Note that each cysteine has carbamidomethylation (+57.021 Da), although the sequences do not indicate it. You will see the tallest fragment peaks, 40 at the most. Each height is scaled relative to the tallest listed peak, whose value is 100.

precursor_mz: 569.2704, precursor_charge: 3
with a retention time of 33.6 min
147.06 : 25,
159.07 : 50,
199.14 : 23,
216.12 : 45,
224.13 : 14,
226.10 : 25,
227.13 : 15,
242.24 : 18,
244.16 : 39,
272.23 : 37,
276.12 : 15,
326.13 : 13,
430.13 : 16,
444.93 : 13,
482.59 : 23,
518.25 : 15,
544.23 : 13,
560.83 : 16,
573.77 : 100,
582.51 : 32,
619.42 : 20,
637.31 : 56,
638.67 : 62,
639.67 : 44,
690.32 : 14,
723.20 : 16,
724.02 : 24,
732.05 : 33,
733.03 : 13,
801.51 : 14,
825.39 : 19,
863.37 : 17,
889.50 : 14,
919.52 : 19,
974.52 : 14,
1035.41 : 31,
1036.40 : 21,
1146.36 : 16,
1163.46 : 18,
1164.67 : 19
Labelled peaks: 147.06 [y1], 159.07 [W immonium], 216.12 [a2], 226.10 [b2-H2O], 244.16 [b2], 272.23 [b4 2+], 276.12 [y2], 430.13 [b3], 444.93 [y7 2+], 518.25 [y8 2+], 582.51 [y9 2+], 637.31 [y5], 638.67 [y10 2+], 732.05 [y11 2+], 1035.41 [y8], 1036.40 [y8 isotope], 1163.46 [y9]
Top hit: NEWIQFNHPYTEK
Posterior probability: 99%
Calculated monoisotopic mass: 1704.7896 Da; Precursor mass error: -0.1 ppm; Protein match: Kelch domain-containing protein 2 (KLHDC2, Q9Y2U9); Species: Homo sapiens; Residues the ladder does not order: N1-E2, N7-H8, P9-T11

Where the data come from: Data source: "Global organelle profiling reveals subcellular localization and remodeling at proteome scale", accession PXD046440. The study's record names Homo sapiens and Human coronavirus OC43. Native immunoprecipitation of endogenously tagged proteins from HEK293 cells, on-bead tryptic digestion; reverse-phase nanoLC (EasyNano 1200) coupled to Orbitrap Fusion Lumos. Experimental condition: strain: HEK293; material: cells. The proteins were cleaved with trypsin. Which instrument and fragmentation? Orbitrap Fusion Lumos and HCD. Expect fragment mass errors of up to 0.5 m/z.